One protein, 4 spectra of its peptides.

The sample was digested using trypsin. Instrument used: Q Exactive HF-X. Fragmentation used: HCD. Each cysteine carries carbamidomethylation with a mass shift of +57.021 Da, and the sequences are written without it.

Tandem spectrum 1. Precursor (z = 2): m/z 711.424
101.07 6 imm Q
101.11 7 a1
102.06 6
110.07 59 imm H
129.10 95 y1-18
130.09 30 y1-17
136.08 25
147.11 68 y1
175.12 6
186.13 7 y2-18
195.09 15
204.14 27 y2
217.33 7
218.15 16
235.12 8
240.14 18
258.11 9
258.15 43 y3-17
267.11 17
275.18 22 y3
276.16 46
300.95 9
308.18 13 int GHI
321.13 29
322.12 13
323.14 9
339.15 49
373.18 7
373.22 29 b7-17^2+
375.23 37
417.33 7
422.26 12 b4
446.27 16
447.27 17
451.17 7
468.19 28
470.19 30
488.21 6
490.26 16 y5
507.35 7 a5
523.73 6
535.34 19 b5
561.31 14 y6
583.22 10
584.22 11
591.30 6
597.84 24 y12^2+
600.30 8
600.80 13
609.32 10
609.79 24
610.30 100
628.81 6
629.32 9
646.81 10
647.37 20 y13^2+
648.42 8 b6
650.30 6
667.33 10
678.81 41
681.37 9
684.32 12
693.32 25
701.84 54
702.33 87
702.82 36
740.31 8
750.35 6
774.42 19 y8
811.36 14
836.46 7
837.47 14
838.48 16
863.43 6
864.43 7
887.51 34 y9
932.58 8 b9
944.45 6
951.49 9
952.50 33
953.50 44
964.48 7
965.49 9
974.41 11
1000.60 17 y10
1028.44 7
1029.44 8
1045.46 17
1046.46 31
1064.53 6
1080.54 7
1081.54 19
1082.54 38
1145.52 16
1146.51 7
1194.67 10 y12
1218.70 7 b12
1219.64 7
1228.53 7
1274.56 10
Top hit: KVGHIINVASQAGK, high

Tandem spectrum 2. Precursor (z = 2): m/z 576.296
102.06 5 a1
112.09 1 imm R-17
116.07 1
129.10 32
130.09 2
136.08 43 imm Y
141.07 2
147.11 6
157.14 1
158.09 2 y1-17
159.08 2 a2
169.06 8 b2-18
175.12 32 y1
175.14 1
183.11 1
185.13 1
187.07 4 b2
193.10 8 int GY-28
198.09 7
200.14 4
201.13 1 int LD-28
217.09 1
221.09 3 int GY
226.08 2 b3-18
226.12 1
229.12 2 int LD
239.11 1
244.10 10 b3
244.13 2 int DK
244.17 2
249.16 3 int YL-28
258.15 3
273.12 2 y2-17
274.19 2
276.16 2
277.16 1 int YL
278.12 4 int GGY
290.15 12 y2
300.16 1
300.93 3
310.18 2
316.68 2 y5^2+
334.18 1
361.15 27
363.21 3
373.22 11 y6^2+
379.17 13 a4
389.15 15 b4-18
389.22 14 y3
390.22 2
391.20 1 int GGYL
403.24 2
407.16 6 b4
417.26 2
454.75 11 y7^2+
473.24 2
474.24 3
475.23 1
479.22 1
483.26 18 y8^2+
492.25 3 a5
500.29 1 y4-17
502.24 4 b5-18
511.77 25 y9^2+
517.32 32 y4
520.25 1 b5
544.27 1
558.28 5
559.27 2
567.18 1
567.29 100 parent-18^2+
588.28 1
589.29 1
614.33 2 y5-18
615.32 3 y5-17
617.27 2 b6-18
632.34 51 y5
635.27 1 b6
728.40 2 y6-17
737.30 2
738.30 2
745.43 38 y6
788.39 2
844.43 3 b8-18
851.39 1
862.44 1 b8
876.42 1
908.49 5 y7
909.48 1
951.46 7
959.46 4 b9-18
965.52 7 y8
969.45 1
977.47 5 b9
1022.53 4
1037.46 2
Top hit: EGGYLDKVDR, high

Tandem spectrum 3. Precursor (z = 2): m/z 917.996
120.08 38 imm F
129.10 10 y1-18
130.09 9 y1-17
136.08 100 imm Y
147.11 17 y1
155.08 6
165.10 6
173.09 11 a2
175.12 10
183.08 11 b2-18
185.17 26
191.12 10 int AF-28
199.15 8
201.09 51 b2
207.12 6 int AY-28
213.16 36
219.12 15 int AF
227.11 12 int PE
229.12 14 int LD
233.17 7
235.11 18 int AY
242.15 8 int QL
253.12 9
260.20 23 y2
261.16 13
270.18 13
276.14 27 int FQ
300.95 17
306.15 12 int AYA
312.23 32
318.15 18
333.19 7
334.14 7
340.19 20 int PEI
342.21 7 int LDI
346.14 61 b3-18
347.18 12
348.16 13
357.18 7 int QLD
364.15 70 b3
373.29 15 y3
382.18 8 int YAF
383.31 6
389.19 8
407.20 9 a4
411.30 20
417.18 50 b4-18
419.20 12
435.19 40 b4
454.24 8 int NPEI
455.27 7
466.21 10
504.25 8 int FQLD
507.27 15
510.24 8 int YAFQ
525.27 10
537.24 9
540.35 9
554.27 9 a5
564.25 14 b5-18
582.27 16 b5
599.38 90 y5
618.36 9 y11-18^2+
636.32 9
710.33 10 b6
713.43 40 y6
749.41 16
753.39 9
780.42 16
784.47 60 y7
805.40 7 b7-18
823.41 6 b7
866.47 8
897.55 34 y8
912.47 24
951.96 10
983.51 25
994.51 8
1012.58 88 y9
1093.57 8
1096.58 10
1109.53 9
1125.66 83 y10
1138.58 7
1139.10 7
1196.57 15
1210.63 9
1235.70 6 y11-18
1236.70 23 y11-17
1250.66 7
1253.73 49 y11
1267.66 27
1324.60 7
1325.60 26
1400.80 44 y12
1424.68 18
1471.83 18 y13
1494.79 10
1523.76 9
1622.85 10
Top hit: EAYAFQLDIANPEIIK, high
Likely interfering peptide: VLVVVESDNDFATLSAR (2+, m/z 917.99): y1 175.12, b2 213.16, b3 312.23, y3 333.19, b4 411.30, y9 994.51, y10 1109.53, y11 1196.57, y13 1424.68, y14 1523.76

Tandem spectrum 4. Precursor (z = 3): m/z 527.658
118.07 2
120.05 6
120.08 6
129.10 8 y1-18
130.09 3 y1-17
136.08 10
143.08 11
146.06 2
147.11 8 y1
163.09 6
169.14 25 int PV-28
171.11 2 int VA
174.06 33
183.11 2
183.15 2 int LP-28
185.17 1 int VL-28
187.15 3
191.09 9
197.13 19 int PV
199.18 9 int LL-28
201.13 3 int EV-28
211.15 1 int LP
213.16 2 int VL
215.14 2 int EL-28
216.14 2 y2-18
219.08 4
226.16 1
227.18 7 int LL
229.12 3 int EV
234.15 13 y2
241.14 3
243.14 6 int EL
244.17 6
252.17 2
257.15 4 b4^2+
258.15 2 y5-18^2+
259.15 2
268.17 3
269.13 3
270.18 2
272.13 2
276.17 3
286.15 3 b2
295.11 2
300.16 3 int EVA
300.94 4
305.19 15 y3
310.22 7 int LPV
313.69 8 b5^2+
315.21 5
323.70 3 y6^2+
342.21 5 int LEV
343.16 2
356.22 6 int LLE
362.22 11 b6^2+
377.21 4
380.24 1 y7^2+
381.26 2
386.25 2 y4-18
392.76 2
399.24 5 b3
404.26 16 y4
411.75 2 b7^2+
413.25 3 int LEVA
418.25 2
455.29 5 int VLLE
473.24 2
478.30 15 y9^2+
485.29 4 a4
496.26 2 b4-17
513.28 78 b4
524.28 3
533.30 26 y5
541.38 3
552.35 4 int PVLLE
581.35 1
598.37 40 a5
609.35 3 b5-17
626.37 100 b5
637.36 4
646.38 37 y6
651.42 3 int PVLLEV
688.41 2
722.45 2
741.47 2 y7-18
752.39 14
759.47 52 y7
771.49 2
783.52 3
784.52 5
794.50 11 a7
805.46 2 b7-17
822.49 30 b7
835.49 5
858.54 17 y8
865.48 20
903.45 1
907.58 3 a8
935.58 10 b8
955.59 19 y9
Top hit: RELNLPVLLEVASK, high

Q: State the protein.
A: SDR family oxidoreductase (RAK27_05815, A0AAW9K353, Carnobacterium maltaromaticum).

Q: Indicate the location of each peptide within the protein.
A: EAYAFQLDIANPEIIK (61-76), KVGHIINVASQAGK (138-151), EGGYLDKVDR (204-213), RELNLPVLLEVASK (234-247).

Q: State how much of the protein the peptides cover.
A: The coverage comes to 54 of 267 residues, or 20%.